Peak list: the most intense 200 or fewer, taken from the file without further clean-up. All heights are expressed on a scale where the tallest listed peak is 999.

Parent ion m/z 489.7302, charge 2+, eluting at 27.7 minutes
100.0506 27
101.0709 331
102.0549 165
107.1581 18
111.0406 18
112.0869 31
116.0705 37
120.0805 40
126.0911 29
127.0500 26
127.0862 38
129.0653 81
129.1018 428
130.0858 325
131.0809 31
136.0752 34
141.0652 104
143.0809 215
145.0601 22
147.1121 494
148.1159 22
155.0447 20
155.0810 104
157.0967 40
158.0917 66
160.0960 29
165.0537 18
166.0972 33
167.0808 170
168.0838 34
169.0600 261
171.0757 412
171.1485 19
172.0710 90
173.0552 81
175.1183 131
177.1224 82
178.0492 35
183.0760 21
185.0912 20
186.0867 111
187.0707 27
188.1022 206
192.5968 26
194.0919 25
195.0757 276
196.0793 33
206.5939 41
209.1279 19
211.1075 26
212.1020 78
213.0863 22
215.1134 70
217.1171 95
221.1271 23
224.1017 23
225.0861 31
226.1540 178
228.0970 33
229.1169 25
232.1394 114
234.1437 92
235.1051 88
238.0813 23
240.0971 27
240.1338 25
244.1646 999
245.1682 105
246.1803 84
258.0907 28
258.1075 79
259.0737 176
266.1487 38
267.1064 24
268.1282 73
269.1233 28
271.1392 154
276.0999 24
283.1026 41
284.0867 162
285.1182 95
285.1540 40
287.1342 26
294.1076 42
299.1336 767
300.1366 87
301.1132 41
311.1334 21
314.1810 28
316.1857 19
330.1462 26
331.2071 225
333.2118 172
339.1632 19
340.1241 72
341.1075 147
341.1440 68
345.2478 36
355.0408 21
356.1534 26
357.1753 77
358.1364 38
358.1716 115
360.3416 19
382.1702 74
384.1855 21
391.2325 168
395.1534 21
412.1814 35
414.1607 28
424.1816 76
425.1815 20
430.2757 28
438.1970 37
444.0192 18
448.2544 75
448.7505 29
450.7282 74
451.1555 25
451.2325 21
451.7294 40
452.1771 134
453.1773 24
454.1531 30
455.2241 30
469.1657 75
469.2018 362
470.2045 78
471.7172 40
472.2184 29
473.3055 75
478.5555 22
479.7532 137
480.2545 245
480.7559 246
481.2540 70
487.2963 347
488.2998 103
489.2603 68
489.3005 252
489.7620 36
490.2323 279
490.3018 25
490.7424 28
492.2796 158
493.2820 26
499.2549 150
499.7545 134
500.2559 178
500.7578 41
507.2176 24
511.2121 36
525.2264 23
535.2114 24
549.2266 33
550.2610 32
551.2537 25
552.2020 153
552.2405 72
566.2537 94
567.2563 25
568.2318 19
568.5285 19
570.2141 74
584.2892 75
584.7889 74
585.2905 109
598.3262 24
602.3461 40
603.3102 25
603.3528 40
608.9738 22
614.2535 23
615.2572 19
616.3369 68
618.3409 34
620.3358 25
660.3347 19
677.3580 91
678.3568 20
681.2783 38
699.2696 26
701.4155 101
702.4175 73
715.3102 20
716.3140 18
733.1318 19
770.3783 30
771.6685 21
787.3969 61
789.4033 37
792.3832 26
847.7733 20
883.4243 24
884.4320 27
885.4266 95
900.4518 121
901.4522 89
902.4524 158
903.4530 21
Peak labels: 101.0709 (Q immonium), 102.0549 (a(1)), 120.0805 (F immonium), 129.1018 (y(1)-H2O), 130.0858 (y(1)-NH3), 147.1121 (y(1)), 148.1159 (y(1) iso1), 169.0600 (b(2)-H2O), 187.0707 (b(2)), 226.1540 (y(2)-H2O), 244.1646 (y(2)), 245.1682 (y(2) iso1), 269.1233 (int(GQT-H2O)), 284.0867 (b(3)-H2O), 287.1342 (int(GQT)), 301.1132 (int(DGQ)), 341.1075 (b(4)-H2O), 358.1364 (int(GDGQ)), 391.2325 (y(3)), 469.1657 (b(5)-H2O), 492.2796 (y(4)), 493.2820 (y(4) iso1), 570.2141 (b(6)-H2O), 603.3102 (y(5)-NH3), 620.3358 (y(5)), 660.3347 (y(6)-NH3), 677.3580 (y(6)), 678.3568 (y(6) iso1), 792.3832 (y(7))
Sequence: EGDGQTFPK
Probability correct: 99%
Modifications: none
Error: +0.4 ppm
Intensity explained: 27%
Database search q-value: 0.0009
Order taken from the database: E1-G2
Another precursor seems to contribute: QM[+15.9949]VEQVVK/2 at m/z 488.76, with 246.1803 (y(2)), 276.0999 (b(2)), 345.2478 (y(3)), 473.3055 (y(4)), 602.3461 (y(5)), 701.4155 (y(6))

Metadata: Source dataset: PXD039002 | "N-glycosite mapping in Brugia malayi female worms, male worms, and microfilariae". The sample was sourced from Brugia malayi. The protease used was trypsin. MS/MS on Q Exactive, fragmentation by HCD.